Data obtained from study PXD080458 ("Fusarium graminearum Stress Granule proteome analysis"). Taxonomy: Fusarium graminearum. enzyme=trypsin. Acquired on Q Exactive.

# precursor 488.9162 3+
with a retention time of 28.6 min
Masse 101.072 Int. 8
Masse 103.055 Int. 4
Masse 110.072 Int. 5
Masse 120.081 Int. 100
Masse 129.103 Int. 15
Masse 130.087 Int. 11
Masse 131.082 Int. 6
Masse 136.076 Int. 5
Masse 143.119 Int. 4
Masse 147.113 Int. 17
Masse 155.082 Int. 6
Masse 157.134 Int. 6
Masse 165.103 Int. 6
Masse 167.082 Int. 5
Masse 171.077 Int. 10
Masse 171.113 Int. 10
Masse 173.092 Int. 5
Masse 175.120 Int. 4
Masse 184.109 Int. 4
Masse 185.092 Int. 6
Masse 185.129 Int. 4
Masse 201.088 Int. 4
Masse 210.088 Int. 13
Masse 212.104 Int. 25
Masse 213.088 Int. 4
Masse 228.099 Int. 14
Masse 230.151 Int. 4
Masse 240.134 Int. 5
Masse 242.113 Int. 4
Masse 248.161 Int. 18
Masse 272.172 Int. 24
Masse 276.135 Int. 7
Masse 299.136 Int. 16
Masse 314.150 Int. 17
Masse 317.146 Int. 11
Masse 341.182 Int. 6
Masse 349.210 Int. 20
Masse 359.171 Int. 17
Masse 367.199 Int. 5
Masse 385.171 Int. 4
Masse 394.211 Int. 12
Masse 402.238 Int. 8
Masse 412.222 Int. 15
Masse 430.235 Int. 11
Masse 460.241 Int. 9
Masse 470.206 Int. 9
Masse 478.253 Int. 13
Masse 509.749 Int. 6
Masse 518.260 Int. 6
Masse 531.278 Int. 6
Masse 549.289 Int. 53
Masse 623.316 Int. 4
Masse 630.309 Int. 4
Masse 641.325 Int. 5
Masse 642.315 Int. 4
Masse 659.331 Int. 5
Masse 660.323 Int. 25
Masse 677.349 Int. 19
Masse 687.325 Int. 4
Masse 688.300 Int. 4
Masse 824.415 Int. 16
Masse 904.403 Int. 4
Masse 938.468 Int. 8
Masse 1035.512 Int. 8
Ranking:
  LGSTAPNFQAETTK (99%)
Chemical formula: C63H101N17O23 | Mass error: +0.8 ppm | Explained intensity: 72% | Bond coverage: 10 of 13 | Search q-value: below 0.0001 | Protein match: Thioredoxin domain-containing protein (FUG_LOCUS343290, A0A4E9EDH4) | Protein positions: 47-60 | Observed mass: 1463.727 Da | Residues whose order the peaks leave open: L1-G2, S3-A5
Assigned peaks: 101.072 Imm-Q, 120.081 Imm-F, 129.103 y1-H2O, 130.087 y1-NH3, 143.119 a2, 147.113 y1, 155.082 int(TA-H2O), 171.113 b2, 173.092 int(TA), 184.109 int(PN-CO), 201.088 int(AE), 212.104 int(PN), 230.151 a3, 240.134 b3-H2O, 248.161 y2, 276.135 int(FQ), 317.146 int(GSTA), 341.182 b4-H2O, 349.210 y3, 359.171 int(PNF), 402.238 a5, 412.222 b5-H2O, 430.235 b5, 460.241 y4-H2O, 478.253 y4, 509.749 y9-NH3++, 518.260 y9++, 531.278 y5-H2O, 549.289 y5, 623.316 b7-H2O, 641.325 b7, 659.331 y6-H2O, 660.323 y6-NH3, 677.349 y6, 824.415 y7, 938.468 y8, 1035.512 y9